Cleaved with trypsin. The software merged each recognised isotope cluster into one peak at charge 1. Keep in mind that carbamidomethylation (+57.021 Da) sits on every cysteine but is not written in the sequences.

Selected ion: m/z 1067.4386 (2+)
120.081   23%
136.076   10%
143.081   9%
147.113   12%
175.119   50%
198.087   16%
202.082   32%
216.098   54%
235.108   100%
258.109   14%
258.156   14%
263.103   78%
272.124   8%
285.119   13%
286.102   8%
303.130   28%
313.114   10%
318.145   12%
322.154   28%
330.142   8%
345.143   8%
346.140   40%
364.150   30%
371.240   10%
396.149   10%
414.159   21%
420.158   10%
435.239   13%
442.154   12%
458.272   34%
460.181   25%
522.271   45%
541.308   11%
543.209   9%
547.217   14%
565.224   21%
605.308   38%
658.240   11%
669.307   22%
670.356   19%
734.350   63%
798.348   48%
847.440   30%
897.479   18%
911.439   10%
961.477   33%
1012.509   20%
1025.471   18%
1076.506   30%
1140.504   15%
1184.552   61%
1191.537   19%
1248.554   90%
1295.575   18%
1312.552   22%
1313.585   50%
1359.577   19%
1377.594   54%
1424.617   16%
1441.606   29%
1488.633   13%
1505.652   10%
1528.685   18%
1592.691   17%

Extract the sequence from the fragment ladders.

The precursor at m/z 1067.4386, charge 2+, has a neutral mass of 2132.863 Da.

The y series is read from the C-terminus and starts from water plus a proton (19.018):
y1 175.119: +156.101 = R
y2 322.154: +147.035 = M(+15.99)
y3 435.239: +113.085 = L/I
y4 522.271: +87.032 = S
y5 669.307: +147.036 = M(+15.99)
y6 798.348: +129.041 = E
y7 911.439: +113.091 = L/I
y8 1025.471: +114.032 = N
y9 1140.504: +115.033 = D
y11 1312.552: +172.048 = a mass that would fit D + G
y12 1441.606: +129.054 = E
The whole peptide (MH+) lies 692.26 above the last y ion, matching a stretch that the mass alone does not identify

The b series goes from the N-terminus, and its starting value is a proton (1.007):
b2 263.103: +262.096 = a mass that would fit D + F, or M + M
b3 364.150: +101.047 = T
b5 565.224: +201.074 = a mass that would fit N + S

Joining the ladders at b 565.224 and y 1441.606: 128.05 = Q

Result: {262.096}T{201.074}QE{172.048}DNLEM[Oxidation]SLM[Oxidation]R, incomplete where a mass is shown. Any L could be I.

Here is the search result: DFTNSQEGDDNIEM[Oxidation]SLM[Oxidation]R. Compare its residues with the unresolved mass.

The gap of 262.096 is DF, calculated 262.095.
The gap of 201.074 is NS, calculated 201.075.
The gap of 172.048 is GD, calculated 172.048.
Calculated mass 2132.863 Da; observed 2132.863 Da.

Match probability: 99%
Ion assignments: 120.081: immonium F; 175.119: y1; 198.087: int TN-H2O; 202.082: int NS; 216.098: int TN; 235.108: a2; 258.109: int QE; 258.156: y2-CH4SO; 263.103: b2; 285.119: int TNS-H2O; 303.130: int TNS; 322.154: y2; 330.142: int NSQ; 345.143: int SQE; 346.140: b3-H2O; 364.150: b3; 371.240: y3-CH4SO; 435.239: y3; 458.272: y4-CH4SO; 460.181: b4-H2O; 522.271: y4; 547.217: b5-H2O; 565.224: b5; 605.308: y5-CH4SO; 669.307: y5; 734.350: y6-CH4SO; 798.348: y6; 847.440: y7-CH4SO; 911.439: y7; 961.477: y8-CH4SO; 1025.471: y8; 1076.506: y9-CH4SO; 1140.504: y9; 1191.537: y10-CH4SO; 1248.554: y11-CH4SO; 1312.552: y11; 1377.594: y12-CH4SO; 1441.606: y12; 1505.652: y13-CH4SO; 1592.691: y14-CH4SO